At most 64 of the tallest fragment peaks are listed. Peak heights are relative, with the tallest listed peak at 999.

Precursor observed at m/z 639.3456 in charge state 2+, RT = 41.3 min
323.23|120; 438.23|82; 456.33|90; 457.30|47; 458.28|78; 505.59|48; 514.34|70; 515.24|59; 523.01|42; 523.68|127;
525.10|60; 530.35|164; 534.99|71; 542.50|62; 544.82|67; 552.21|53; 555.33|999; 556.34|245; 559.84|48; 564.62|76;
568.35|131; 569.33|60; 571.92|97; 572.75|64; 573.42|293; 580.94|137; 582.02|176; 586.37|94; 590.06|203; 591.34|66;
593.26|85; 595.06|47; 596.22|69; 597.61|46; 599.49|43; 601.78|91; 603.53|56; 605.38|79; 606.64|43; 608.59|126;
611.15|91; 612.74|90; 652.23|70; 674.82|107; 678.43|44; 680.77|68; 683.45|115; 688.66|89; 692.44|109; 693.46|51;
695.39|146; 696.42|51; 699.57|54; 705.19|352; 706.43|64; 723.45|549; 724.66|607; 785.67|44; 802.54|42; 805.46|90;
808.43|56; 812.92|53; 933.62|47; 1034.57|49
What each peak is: 458.28 y4, 555.33 y5 +P, 692.44 y6 +H, 805.46 y7 +I, 933.62 y8 +K, 1034.57 y9 +T, 582.02 y10++ +Q, 586.37 b5, 723.45 b6 +H, 580.94 b10++, 456.33 b4-NH3, 568.35 b5-H2O, 802.54 b7-H2O, 695.39 a6, 556.34 y5 isotope, 693.46 y6 isotope
What it could be:
1) DQTKIHPPKDV [high]
Mods: none
Formula: C56H92N16O18
Precursor mass error: -0.7 ppm
Share of listed intensity explained: 40%
Bonds covered: 8 of 10
Organism: Schizosaccharomyces pombe
Residues whose order the peaks leave open: P8-D10

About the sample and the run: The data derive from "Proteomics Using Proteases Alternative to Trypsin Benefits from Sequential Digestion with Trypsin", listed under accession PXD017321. Material from Schizosaccharomyces pombe OY26 was analysed. Sample conditions: strain: oy26; material: whole cell lysate; extract: in-gel digest with AspN. Cleaved with Asp-N. Instrument used: LTQ Orbitrap Elite. Fragmentation used: CID. MS2 resolution: low (0.5 m/z tolerance).